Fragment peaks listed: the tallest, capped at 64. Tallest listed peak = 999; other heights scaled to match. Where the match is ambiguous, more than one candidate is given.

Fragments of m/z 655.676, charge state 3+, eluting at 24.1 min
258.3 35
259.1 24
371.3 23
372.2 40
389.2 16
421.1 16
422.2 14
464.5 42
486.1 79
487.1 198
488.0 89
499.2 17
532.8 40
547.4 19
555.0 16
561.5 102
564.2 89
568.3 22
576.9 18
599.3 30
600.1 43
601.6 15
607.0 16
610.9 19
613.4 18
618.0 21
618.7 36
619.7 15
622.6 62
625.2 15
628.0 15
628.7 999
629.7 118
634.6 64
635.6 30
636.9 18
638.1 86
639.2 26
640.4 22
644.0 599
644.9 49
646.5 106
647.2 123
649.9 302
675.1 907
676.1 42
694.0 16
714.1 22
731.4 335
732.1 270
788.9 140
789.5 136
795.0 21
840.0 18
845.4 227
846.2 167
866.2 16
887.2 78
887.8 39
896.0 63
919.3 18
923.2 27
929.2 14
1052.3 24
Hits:
* QM(ox)LDLGGLGHSASLHTRR: 99%
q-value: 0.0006; Protein match: Aldehyde-alcohol dehydrogenase (C8U37_1337, A0A2T5I843); Taxon: Trichococcus patagoniensis; Neutral mass: 1964.006 Da; Residues the ladder does not order: Q1-M2, D4-L5, S11-R17
Peaks accounted for: 464.5 [y8 2+]; 532.8 [y9 2+]; 561.5 [y10 2+]; 618.0 [y11 2+]; 646.5 [y12 2+]; 675.1 [y13 2+]; 788.9 [y15 2+]; 845.4 [y16 2+]; 564.2 [y16 3+]; 896.0 [b17 2+]; 371.3 [b3-H2O]; 372.2 [b3-NH3]; 487.1 [b4-NH3]; 731.4 [b7 or y14 2+]; 649.9 [parent-H2O 3+]

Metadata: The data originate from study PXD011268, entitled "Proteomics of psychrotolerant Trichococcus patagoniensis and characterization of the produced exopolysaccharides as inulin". The sample originates from Trichococcus patagoniensis. Experimental condition: strain: DSM 18806T; material: cells; treatment: growth at 30 °C; extract: French press lysate, in-gel tryptic digest; fraction: gel slice a. Peptides were produced with trypsin as the protease. Precursors were fragmented using CID; instrument: LTQ Orbitrap. Fragment masses are of low resolution, good to about 0.5 m/z.